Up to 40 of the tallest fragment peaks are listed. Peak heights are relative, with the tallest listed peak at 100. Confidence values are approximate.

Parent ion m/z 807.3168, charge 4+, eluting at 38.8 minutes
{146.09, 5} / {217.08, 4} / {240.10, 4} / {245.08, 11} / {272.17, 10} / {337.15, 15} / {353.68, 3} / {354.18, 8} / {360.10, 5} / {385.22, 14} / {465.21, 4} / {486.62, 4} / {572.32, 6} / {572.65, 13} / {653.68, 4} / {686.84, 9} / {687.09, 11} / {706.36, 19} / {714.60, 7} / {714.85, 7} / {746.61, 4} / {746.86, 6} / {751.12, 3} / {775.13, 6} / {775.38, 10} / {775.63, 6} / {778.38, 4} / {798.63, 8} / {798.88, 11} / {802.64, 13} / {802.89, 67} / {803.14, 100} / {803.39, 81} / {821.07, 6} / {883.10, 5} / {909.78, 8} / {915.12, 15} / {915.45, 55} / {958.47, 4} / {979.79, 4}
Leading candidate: WQEQQDEDEDEDEDDEDEQIPSHP[+15.9949]PR
Confidence: unlikely
Next best: -
Identified fragments:
{146.09, 5} <n/a> / {217.08, 4} <n/a> / {240.10, 4} <n/a> / {245.08, 11} <n/a> / {272.17, 10} <y2> / {337.15, 15} <n/a> / {353.68, 3} <y6++> / {354.18, 8} <n/a> / {360.10, 5} <n/a> / {385.22, 14} <y3> / {465.21, 4} <n/a> / {486.62, 4} <n/a> / {572.32, 6} <n/a> / {572.65, 13} <n/a> / {653.68, 4} <n/a> / {686.84, 9} <n/a> / {687.09, 11} <n/a> / {706.36, 19} <y6> / {714.60, 7} <n/a> / {714.85, 7} <n/a> / {746.61, 4} <n/a> / {746.86, 6} <n/a> / {751.12, 3} <n/a> / {775.13, 6} <n/a> / {775.38, 10} <n/a> / {775.63, 6} <n/a> / {778.38, 4} <n/a> / {798.63, 8} <n/a> / {798.88, 11} <n/a> / {802.64, 13} <n/a> / {802.89, 67} <n/a> / {803.14, 100} <n/a> / {803.39, 81} <n/a> / {821.07, 6} <n/a> / {883.10, 5} <n/a> / {909.78, 8} <n/a> / {915.12, 15} <n/a> / {915.45, 55} <n/a> / {958.47, 4} <n/a> / {979.79, 4} <n/a>

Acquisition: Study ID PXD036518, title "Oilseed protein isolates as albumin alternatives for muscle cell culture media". Experimental condition: organism: Glycine max; material: soybean protein isolate; extract: alkaline extraction, acid precipitation, soluble at pH 7.2, ultrafiltration 3 kDa. Digestion protease: trypsin. The measurements used Orbitrap Exploris 480 as the mass spectrometer and HCD for fragmentation.